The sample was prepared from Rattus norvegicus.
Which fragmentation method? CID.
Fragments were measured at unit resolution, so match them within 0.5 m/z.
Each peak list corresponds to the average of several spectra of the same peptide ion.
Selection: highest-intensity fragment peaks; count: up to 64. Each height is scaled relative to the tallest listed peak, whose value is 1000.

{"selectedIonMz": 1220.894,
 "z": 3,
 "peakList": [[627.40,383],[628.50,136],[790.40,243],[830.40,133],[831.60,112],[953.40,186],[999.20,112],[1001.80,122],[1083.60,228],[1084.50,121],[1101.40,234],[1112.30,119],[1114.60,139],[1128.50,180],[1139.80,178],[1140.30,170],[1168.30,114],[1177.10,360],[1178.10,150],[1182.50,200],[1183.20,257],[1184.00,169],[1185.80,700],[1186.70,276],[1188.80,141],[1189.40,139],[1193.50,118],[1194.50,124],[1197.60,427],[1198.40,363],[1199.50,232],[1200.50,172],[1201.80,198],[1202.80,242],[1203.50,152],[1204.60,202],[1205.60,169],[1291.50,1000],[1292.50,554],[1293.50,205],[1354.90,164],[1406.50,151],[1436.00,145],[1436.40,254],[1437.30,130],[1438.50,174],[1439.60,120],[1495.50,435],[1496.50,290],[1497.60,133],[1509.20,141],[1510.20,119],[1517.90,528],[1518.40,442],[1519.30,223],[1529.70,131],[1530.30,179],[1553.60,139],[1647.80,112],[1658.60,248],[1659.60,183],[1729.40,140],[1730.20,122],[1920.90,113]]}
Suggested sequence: DEDKDKVGNIEYFGMGGFYGFPLQYYPYYGK
P(correct): 0.99
Chemical formula: C174H234N36O50S; Monoisotopic mass: 3659.6595 Da; Explained intensity: 54%
Peak assignments: y5 at 627.40; y5 13C at 628.50; y6 at 790.40; b7 at 830.40; y7 at 953.40; b18^2 at 1001.80; b19^2 at 1083.60; y28^3 at 1101.40; b20^2 at 1112.30; b10 at 1114.60; y19^2 at 1128.50; y29^3 at 1139.80; b21^2 at 1185.80; y9 at 1194.50; y10 at 1291.50; y10 13C at 1292.50; b24^2 at 1354.90; b12 at 1406.50; b25^2 at 1436.40; y11 at 1438.50; y11 13C at 1439.60; y12 at 1495.50; y12 13C at 1496.50; b26^2 at 1517.90; y26^2 at 1529.70; b13 at 1553.60; b28^2 at 1647.80; y13 at 1658.60; y13 13C at 1659.60; b29^2 at 1729.40